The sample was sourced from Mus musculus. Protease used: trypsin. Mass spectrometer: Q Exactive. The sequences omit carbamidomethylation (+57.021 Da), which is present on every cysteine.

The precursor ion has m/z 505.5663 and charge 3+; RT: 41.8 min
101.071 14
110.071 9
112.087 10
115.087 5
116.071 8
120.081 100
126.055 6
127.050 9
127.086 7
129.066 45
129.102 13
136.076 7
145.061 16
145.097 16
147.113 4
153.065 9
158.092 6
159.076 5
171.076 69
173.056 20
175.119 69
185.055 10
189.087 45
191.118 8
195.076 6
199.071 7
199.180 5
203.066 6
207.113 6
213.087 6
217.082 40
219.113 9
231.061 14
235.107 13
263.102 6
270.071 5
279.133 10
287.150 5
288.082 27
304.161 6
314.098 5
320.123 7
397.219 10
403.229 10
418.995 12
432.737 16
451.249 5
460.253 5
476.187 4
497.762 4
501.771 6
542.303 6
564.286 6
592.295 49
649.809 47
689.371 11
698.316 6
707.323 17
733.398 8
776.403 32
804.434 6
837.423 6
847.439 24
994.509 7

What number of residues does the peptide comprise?
13 residues.

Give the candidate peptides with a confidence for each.
TDN(deam)GDFASFRVER
Confidence: 99%
Also possible: n/a

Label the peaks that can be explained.
120.08: immonium F, 175.12: y1, 592.30: y10++, 649.81: y11++, 189.09: a2, 217.08: b2, 776.40: y6-NH3, 288.08: internal-DN(deam)G, 847.44: y7-NH3, 173.06: internal-N(deam)G, 707.32: y12++, 145.06: internal-N(deam)G-CO, 432.74: y7++, 231.06: internal-DN(deam), 235.11: internal-SF, 689.37: y5-NH3, 403.23: y3, 397.22: y6++, 112.09: immonium R-NH3, 219.11: internal-FA, 191.12: internal-FA-CO, 199.07: b2-H2O, 320.12: internal-GDF, 994.51: y8-NH3, 542.30: y4-NH3, 203.07: internal-DN(deam)-CO, 698.32: y12-H2O++, 158.09: y1-NH3, 207.11: internal-SF-CO, 263.10: internal-DF, 304.16: y2, 314.10: b3-H2O, 159.08: internal-AS, 497.76: y8-NH3++

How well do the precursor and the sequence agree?
The expected m/z is 505.5672, making the error -1.8 ppm.